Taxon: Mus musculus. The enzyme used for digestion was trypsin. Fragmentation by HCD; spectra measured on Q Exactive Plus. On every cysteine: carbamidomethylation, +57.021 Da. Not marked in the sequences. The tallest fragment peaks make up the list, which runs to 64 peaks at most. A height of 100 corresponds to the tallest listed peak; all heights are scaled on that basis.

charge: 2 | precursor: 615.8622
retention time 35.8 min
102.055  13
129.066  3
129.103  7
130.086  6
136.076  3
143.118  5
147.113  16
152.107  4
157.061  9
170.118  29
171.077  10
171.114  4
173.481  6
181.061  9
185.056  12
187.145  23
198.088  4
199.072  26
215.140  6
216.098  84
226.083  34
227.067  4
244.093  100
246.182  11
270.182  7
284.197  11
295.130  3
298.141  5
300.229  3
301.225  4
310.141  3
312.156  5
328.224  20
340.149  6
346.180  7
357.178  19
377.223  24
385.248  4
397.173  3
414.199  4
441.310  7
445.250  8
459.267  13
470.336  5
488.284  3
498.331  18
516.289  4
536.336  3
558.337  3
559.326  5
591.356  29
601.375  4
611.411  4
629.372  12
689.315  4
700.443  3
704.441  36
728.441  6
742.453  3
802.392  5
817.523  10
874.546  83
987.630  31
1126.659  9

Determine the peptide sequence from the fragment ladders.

The precursor is at m/z 615.8622, its charge is 2+, and its neutral mass is 1229.710 Da.

y ions read from the C-terminal end; the starting point is water plus a proton (19.018):
y1 147.113: +128.095 = K
y2 246.182: +99.069 = V
y3 377.223: +131.041 = M
y 591.356: +214.133 = a gap that fits L/I + T (order open)
y 704.441: +113.085 = L/I
y 817.523: +113.082 = L/I
y 874.546: +57.023 = G
y 987.630: +113.084 = L/I
From the last y ion to the whole peptide (MH+): 243.09 = a gap that fits D + Q, or E + N, or G + W (order open)

Beginning at a proton (1.007), read the b ions from the N-terminus:
b2 244.093: +243.086 = a gap that fits D + Q, or E + N, or G + W (order open)
b3 357.178: +113.085 = L/I
b4 414.199: +57.021 = G

So far the sequence reads <243.086>LGLL<214.133>MVK, with masses in place of the unread parts. Each L may be isoleucine.

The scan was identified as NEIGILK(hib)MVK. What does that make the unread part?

- NE: calculated 243.086, observed 243.086
- K(hib): calculated 214.132, observed 214.133
The peptide's calculated mass is 1229.705 Da.

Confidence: 0.90
Fragment ions:
147.113  y1
246.182  y2
377.223  y3
591.356  y4
704.441  y5
817.523  y6
874.546  y7
987.630  y8
244.093  b2
357.178  b3
414.199  b4
129.103  y1-H2O
130.086  y1-NH3
226.083  b2-H2O
227.067  b2-NH3
340.149  b3-NH3
397.173  b4-NH3
216.098  a2
143.118  int IG-CO
171.114  int IG
284.197  int IGI
300.229  int LK(hib)-CO
328.224  int LK(hib)
346.180  int K(hib)M
441.310  int ILK(hib)
445.250  int K(hib)MV
459.267  int LK(hib)M
498.331  int GILK(hib)
558.337  int LK(hib)MV
102.055  imm. E